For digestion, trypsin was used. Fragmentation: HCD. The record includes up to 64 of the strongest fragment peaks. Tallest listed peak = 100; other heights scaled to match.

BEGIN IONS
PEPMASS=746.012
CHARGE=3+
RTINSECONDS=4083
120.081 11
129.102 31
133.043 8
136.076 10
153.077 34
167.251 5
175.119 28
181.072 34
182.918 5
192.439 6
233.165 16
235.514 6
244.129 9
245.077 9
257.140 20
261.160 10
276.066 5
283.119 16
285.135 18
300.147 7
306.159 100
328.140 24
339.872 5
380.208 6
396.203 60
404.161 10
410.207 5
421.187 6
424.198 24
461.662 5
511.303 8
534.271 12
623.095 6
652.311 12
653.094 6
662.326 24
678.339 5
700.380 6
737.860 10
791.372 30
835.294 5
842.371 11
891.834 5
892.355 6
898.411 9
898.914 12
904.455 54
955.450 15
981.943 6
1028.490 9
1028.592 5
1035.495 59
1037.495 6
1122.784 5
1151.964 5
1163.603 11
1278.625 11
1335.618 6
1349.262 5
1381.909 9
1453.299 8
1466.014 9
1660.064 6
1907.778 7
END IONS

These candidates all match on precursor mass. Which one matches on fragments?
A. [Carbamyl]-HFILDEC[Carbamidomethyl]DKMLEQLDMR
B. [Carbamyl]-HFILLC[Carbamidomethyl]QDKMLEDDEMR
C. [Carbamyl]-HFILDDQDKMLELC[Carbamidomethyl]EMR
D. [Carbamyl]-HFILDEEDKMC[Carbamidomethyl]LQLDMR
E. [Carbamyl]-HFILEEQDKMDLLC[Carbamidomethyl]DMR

Answer: A, [Carbamyl]-HFILDEC[Carbamidomethyl]DKMLEQLDMR.

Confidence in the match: confident, 99%
Annotation:
306.16: y2
1035.50: y8
904.46: y7
153.08: a1
181.07: b1
791.37: y6
175.12: y1
662.33: y5
328.14: b2
233.17: int(FI-CO)
898.91: y14++ M+1
534.27: y4
1163.60: y9
1278.63: y10
120.08: imm F
404.16: y3-NH3
261.16: int(FI)
244.13: int(DK)
1028.49: y16++
245.08: int(DE)
898.41: y14++
133.04: imm C(cam)
300.15: a2
421.19: y3
276.07: int(C[Carbamidomethyl]D)